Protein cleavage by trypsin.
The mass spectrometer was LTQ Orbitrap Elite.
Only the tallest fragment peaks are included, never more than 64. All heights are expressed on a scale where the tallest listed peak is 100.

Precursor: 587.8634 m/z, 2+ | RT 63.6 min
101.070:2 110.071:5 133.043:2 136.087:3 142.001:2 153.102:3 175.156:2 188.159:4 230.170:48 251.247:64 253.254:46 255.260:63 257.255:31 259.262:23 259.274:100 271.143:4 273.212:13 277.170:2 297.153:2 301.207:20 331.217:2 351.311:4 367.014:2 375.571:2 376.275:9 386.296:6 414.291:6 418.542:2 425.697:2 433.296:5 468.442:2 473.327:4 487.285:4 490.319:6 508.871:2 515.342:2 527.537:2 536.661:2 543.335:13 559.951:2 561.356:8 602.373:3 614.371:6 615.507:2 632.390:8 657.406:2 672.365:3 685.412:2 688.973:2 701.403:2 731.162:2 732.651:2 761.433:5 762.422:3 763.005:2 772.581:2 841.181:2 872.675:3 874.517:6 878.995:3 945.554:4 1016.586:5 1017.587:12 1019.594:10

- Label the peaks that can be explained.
  230.170  cleaved tag
273.212  a1
301.207  b1
376.275  y1
386.296  a2
414.291  b2
433.296  y2
490.319  y3
515.342  a3
543.335  b3
561.356  y4
614.371  b4
632.390  y5
685.412  b5
761.433  y6
874.517  y7

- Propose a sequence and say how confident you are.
  - (tmt)-AIEAAGGK(tmt) | 0.99

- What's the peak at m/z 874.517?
  m/z 874.517 is y7: the last 7 residues (IEAAGGK), charge 1+.

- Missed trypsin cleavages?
  None were missed.

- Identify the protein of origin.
  Large ribosomal subunit protein bL12m (MGAL_10B083196, A0A8B6DAJ6), residues 174 to 181.